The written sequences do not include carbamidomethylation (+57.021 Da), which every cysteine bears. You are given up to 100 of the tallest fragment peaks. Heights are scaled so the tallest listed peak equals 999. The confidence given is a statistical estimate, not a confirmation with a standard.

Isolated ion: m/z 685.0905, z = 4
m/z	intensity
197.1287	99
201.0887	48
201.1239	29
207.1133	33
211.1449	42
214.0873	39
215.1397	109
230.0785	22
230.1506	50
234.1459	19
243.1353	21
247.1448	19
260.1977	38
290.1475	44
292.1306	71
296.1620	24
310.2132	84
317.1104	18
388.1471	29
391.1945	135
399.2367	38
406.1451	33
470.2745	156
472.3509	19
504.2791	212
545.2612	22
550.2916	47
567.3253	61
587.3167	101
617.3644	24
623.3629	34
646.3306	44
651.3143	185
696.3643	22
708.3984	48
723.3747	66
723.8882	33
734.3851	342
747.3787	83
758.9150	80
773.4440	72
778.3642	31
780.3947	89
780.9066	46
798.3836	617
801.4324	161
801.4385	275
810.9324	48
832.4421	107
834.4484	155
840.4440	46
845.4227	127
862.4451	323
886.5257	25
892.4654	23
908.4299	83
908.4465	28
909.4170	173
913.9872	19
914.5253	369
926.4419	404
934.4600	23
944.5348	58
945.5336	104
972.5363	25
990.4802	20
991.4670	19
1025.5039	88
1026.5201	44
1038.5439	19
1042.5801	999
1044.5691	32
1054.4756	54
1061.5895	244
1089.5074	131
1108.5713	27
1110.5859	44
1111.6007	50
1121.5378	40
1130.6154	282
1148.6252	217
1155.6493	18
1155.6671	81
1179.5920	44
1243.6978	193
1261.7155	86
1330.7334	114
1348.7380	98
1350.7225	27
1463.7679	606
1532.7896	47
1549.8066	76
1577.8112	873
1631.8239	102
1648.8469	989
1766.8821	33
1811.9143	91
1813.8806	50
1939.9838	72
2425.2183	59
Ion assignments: {"y2": 290.15, "y3": 391.19, "y4": 504.28, "y5": 651.31, "y6": 798.38, "y7": 926.44, "y8": 1089.51, "y8++": 545.26, "b3": 399.24, "b4": 470.27, "b5": 567.33, "b7": 801.44, "b8": 914.53, "b9": 1061.59, "b10": 1148.63, "b11": 1261.72, "b12": 1348.74, "b13": 1463.77, "b14": 1577.81, "b15": 1648.85, "b15+++": 550.29, "b16": 1811.91, "b17": 1939.98, "y5-CH4SO": 587.32, "y6-CH4SO": 734.39, "y7-CH4SO": 862.45, "y7-H2O": 908.43, "y7-NH3": 909.42, "y8-CH4SO": 1025.50, "b9-NH3": 1044.57, "b10-H2O": 1130.62, "b11-H2O": 1243.70, "b12-H2O": 1330.73, "b15-NH3": 1631.82, "a7": 773.44, "a8": 886.53, "a14": 1549.81, "internal LT-H2O": 197.13, "internal EA": 201.09, "internal SI": 201.12, "internal LT": 215.14, "internal DN": 230.08, "internal IE": 243.14, "internal YQ": 292.13, "internal SDN": 317.11, "internal SDNA": 388.15}
Best candidate: RIEAPPHIFSISDNAYQFM(+15.99)LTDR 0.99
Mods: oxidation on M19
Chemical formula: C122H185N33O37S
Cleavages seen: 18 of 22
Measured neutral mass: 2736.333 Da
Order not shown by the fragments: R1-E3, P6-H7, D22-R23

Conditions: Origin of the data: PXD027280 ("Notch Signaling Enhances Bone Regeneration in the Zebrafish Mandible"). The origin of the sample is Danio rerio. Digestion enzyme: trypsin. Recorded on Q Exactive HF. The software merged each recognised isotope cluster into one peak at charge 1.